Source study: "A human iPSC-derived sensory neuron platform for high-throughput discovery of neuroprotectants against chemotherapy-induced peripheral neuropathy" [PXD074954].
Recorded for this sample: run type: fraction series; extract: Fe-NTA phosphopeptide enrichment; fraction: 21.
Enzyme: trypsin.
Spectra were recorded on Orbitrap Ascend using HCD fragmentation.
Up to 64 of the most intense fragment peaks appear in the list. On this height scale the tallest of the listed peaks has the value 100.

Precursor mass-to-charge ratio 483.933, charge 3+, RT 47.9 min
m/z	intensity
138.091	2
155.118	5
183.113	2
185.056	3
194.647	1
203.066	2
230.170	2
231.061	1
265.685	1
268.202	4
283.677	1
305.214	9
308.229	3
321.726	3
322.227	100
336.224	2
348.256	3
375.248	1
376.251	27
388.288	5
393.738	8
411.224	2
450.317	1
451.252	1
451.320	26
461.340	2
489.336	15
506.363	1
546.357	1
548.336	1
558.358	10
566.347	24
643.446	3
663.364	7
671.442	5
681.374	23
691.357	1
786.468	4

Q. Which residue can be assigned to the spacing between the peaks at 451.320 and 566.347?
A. With a residue mass of 115.027, aspartate (D) matches the gap of 115.027.

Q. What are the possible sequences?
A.
#1 [TMTpro]-ALS[Phospho]LDDK[TMTpro] (prob. 0.99)

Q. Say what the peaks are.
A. int DD-28 at 203.07, int DD at 231.06, y2(2+) at 283.68, tag ion at 305.21, a1 at 348.26, b1 at 376.25, y1 at 451.32, a2 at 461.34, b2 at 489.34, y2-18 at 548.34, b3-98 at 558.36, y2 at 566.35, y3-18 at 663.36, b4-98 at 671.44, y3 at 681.37, b5-98 at 786.47

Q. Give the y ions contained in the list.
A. y1, y2 and y3.